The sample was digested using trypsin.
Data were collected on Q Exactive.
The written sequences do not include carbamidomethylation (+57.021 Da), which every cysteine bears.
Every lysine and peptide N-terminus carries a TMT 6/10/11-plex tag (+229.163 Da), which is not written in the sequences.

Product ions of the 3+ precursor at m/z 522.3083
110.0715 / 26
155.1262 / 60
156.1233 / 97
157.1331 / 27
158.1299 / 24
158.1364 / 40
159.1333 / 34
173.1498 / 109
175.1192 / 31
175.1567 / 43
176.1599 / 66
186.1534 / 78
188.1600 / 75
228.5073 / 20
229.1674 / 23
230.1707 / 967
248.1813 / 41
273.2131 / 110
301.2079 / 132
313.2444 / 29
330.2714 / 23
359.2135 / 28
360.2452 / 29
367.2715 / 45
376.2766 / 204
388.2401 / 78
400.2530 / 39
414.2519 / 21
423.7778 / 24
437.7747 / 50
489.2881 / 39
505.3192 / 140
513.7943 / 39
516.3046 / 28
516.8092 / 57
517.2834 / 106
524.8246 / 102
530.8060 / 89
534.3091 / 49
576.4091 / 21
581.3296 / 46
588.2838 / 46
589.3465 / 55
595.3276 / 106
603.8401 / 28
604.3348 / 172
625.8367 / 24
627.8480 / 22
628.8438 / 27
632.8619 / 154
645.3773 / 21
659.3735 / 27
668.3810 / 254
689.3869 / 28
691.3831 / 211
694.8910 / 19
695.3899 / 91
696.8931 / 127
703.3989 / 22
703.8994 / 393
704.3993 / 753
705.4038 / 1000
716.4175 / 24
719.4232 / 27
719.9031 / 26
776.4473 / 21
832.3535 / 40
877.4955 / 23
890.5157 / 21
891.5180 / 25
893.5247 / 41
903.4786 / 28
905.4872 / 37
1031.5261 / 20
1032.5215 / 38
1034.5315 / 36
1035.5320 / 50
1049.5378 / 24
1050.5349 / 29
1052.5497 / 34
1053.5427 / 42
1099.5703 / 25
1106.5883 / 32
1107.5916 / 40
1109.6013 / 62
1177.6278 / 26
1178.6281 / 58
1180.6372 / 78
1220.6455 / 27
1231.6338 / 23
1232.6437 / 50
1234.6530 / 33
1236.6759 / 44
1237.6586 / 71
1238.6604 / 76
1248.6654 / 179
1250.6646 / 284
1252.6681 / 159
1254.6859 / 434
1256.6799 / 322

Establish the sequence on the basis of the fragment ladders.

A precursor at m/z 522.3083 with charge 3+ means a neutral mass of 1563.903 Da.

In the y series, reading runs from the C-terminus and begins at water plus a proton (19.018):
y1 376.2766: +357.2588 = K(+229.16)
y2 505.3192: +129.0426 = E
y? 691.3831: +186.0639 = tentatively W, or A + D, or E + G, order unknown
From: last y ion; to: whole peptide (MH+); difference: 873.53 = a gap (residues unknown)

b series, N-terminal end first, starting from the mass of a proton (1.007):
b1 301.2079: +300.2006 = A with the terminal +229.16
b2 388.2401: +87.0322 = S
b3 517.2834: +129.0433 = E

Joining the ladders at b 517.2834 and y 691.3831: 357.25 = K(+229.16)

Partial sequence: ASEK(186.0639 Da)EK.

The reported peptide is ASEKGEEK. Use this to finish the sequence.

The gap of 186.0639 is GE, calculated 186.064.
The whole peptide comes to 1563.908 Da, against 1563.903 measured.

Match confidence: secure, 99%
Peak assignments: 376.2766 y1 +K, 505.3192 y2 +E, 691.3831 y4 +GE, 524.8246 y5++ +K, 589.3465 y6++ +E, 632.8619 y7++ +S, 301.2079 b1 +A, 388.2401 b2 +S, 517.2834 b3 +E, 437.7747 b4++ +K, 530.8060 b6++ +GE, 595.3276 b7++ +E, 273.2131 a1, 360.2452 a2, 489.2881 a3, 516.3046 prec-H2O+++, 230.1707 tag ion